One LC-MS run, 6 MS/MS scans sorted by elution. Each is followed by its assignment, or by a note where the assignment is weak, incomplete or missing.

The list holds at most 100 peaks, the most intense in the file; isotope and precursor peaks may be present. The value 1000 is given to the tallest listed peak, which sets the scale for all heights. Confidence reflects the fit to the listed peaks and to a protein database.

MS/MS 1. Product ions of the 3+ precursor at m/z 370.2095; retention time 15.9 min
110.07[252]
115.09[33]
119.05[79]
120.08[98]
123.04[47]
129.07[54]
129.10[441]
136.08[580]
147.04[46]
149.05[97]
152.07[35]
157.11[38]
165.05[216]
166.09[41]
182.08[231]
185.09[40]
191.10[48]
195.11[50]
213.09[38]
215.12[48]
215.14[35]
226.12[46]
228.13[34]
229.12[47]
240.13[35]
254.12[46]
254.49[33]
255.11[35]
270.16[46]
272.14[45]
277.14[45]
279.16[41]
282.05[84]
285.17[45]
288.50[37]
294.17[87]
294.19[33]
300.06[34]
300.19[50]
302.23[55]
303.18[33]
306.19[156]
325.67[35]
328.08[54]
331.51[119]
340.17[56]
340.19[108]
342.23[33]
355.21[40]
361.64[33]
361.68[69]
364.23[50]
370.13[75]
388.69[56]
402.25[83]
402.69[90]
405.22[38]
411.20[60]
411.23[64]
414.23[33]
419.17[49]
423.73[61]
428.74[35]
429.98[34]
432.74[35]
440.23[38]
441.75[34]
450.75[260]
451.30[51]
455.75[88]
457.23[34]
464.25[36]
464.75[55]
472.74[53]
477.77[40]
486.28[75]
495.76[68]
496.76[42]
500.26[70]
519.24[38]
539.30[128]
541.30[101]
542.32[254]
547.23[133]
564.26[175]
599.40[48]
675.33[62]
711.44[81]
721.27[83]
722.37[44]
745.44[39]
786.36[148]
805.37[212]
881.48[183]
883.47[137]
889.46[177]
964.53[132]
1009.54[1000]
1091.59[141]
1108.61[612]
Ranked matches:
1. HRYLHRQV, probable, 90%
Precursor mass error: +1.5 ppm; Intensity explained: 22%; Protein match: Antigen peptide transporter 1 (TAP1, Q03518); Organism: Homo sapiens; Order not fixed by the main ion series: R6-V8
Annotation: 402.25 [y3]; 539.30 [y4]; 270.16 [y4^2]; 486.28 [y7^2]; 294.17 [b2]; 457.23 [b3]; 229.12 [b3^2]; 228.13 [y2-H2O]; 477.77 [y7-NH3^2]; 277.14 [b2-NH3]; 423.73 [b6-NH3^2]; 1108.61 [p]; 110.07 [imm H]; 136.08 [imm Y]

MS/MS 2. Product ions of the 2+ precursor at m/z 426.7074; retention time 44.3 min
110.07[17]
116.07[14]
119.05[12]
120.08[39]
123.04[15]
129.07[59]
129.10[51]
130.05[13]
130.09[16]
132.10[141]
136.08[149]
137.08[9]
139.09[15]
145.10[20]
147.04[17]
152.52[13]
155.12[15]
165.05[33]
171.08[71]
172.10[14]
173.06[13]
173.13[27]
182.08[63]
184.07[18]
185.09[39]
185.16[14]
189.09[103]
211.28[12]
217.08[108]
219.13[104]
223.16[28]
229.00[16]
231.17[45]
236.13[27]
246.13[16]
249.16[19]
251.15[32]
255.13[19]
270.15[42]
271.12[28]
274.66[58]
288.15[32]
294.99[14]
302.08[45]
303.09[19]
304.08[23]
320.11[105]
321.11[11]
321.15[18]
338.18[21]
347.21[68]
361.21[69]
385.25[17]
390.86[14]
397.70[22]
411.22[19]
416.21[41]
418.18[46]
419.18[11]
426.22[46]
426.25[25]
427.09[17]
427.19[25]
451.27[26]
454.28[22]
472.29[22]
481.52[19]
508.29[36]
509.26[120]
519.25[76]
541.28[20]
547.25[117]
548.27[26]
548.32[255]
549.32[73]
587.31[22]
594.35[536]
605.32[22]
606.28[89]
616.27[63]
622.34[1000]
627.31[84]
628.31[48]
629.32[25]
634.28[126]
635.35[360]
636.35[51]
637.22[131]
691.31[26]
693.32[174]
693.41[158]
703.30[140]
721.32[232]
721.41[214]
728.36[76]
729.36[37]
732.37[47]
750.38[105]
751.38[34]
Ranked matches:
1. MRAGMSSL, probable, 85%
Precursor mass error: +1.1 ppm; Intensity explained: 20%; Order not fixed by the main ion series: M1-R2, A3-G4
Annotation: 132.10 [y1]; 219.13 [y2]; 288.15 [b2]; 416.21 [b4]; 547.25 [b5]; 634.28 [b6]; 721.32 [b7]; 271.12 [b2-NH3]; 616.27 [b6-H2O]; 703.30 [b7-H2O]; 519.25 [a5]; 606.28 [a6]; 693.32 [a7]

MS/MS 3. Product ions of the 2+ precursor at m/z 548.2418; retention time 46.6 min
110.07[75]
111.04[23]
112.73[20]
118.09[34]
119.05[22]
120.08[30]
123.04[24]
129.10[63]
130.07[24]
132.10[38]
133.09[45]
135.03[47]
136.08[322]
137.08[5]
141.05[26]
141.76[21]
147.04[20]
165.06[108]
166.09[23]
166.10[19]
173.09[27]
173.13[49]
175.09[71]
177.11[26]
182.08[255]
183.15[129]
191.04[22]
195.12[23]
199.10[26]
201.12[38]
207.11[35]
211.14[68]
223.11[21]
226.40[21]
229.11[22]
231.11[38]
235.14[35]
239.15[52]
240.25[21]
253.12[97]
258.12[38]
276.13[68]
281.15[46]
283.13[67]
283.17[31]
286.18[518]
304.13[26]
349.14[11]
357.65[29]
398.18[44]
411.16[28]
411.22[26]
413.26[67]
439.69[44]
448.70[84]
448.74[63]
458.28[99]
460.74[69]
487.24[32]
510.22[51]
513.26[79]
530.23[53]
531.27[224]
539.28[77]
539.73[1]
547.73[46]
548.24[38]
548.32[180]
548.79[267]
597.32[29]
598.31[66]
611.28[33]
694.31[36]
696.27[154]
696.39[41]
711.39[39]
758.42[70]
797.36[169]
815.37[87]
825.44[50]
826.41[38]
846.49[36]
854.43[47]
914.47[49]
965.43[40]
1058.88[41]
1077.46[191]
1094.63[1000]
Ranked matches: no peptide assigned

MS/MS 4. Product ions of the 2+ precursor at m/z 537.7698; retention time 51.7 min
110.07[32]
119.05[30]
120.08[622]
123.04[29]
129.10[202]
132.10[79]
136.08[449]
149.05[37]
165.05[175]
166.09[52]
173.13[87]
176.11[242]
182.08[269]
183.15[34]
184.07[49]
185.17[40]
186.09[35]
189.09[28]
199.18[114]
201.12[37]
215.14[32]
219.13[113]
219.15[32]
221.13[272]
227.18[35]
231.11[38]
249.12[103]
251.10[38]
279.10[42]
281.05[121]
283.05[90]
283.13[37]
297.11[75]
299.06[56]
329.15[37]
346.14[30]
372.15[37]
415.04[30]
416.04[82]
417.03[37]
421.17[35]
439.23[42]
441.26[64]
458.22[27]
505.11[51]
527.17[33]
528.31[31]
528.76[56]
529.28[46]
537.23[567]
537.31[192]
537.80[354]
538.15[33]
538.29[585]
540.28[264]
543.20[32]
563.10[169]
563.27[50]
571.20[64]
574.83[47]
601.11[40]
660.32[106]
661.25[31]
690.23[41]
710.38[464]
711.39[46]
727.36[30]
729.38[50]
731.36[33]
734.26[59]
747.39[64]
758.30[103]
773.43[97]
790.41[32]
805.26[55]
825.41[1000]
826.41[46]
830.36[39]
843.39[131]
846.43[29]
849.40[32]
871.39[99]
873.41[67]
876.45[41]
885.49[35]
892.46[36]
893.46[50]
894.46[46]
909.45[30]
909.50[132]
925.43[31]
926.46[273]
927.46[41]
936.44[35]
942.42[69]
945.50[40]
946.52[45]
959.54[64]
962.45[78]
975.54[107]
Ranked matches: not identified

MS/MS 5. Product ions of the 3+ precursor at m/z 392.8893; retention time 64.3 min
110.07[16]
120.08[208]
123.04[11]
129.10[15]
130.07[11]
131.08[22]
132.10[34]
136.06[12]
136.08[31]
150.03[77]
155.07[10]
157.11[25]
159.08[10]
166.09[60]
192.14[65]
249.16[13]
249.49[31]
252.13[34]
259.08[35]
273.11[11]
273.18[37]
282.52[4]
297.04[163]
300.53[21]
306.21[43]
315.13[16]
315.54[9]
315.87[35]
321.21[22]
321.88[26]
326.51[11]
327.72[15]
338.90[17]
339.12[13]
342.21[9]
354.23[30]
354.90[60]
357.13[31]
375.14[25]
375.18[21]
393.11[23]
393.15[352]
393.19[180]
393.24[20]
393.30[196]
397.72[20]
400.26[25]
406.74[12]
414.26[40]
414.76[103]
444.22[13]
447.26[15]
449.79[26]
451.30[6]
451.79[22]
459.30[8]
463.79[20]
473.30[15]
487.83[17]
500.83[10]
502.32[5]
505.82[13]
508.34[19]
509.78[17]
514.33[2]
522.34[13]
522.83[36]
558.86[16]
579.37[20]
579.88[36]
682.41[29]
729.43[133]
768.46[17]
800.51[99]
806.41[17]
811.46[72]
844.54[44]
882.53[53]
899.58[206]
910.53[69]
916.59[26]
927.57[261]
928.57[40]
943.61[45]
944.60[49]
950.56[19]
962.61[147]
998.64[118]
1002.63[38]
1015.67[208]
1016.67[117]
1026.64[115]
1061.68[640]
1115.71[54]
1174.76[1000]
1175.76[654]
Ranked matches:
1. KLRFHEVTF, likely, 75%
Annotation: 166.09 [y1]; 273.18 [b4^2]; 682.41 [b5]; 811.46 [b6]; 910.53 [b7]; 397.72 [b6-NH3^2]; 447.26 [b7-NH3^2]; 882.53 [a7]; 110.07 [imm H]; 120.08 [imm F]

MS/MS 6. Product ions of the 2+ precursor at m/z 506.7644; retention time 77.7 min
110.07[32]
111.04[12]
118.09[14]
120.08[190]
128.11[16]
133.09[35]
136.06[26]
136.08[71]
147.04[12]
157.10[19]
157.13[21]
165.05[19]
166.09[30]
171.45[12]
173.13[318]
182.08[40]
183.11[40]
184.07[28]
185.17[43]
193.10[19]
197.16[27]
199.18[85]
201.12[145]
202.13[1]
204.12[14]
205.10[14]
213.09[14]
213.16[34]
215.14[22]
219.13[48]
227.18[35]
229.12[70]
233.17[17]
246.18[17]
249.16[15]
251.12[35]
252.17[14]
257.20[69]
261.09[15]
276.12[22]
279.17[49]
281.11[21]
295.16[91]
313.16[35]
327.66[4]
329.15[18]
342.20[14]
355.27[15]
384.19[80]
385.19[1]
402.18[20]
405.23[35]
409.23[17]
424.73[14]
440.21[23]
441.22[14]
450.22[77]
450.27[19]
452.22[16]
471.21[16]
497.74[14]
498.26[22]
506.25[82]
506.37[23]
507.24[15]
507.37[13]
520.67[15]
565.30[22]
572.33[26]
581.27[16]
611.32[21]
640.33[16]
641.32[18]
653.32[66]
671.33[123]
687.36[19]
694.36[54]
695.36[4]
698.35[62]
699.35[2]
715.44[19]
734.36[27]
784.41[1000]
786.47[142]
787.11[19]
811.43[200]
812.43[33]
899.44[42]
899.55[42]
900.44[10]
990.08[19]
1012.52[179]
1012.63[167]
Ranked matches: unidentified

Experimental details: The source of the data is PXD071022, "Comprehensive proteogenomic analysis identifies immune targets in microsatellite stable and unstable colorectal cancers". The biological source of the sample is Homo sapiens. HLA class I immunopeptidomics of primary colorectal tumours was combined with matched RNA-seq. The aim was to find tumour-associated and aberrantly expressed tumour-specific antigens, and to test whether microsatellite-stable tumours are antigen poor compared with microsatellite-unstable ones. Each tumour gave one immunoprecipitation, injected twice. The sample: material: primary tumor tissue (colon); clinical group: colorectal adenocarcinoma; extract: HLA class I peptides (W6/32 immunoprecipitation). Sample preparation did not include digestion with a protease. The instrument used was Orbitrap Ascend.